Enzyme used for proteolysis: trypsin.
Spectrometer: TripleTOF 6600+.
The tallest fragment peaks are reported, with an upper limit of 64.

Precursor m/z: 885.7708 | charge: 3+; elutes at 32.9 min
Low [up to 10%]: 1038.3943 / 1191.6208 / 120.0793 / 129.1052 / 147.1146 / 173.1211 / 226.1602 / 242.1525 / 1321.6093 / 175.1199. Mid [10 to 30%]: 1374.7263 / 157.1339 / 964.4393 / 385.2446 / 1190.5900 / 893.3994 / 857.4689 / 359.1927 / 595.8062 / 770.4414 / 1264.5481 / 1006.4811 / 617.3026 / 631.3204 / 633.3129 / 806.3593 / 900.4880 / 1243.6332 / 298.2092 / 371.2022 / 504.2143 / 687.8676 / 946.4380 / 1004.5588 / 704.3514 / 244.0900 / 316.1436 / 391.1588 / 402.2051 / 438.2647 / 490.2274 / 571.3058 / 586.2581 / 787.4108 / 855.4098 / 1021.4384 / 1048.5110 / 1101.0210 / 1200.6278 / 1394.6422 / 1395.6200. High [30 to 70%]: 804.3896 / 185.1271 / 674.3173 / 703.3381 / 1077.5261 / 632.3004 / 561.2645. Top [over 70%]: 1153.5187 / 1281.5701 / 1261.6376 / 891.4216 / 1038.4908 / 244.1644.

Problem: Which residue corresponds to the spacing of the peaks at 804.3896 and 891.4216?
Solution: Delta = 87.0320; match: serine (S) (residue mass 87.0320).

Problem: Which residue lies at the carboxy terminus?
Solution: Lysine (K).

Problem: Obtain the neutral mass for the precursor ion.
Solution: Neutral mass: 2654.291 Da; formula: (m/z − 1.00728) × 3.

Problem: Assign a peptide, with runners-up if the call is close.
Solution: ALISADKASFGEALQDFSTAAAMDPK
Confidence: 99%
Next best: none in contention

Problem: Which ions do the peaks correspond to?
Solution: 147.1146 (y1); 244.1644 (y2); 359.1927 (y3); 490.2274 (y4); 561.2645 (y5); 632.3004 (y6); 703.3381 (y7); 804.3896 (y8); 891.4216 (y9); 1038.4908 (y10); 1153.5187 (y11); 1281.5701 (y12); 1394.6422 (y13); 185.1271 (b2); 298.2092 (b3); 385.2446 (b4); 571.3058 (b6); 770.4414 (b8); 857.4689 (b9); 1004.5588 (b10); 1190.5900 (b12); 595.8062 (b12(2+)); 1261.6376 (b13); 631.3204 (b13(2+)); 1374.7263 (b14); 687.8676 (b14(2+)); 1264.5481 (y12-NH3); 438.2647 (b5-H2O); 1243.6332 (b13-H2O); 157.1339 (a2); 244.0900 (int(QD)); 391.1588 (int(QDF)); 120.0793 (imm(F))

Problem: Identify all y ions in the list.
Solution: y1, y2, y3, y4, y5, y6, y7, y8, y9, y10, y11, y12 and y13.

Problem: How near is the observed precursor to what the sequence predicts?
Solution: The calculated m/z equals 885.7705; accordingly, the error equals +0.3 ppm.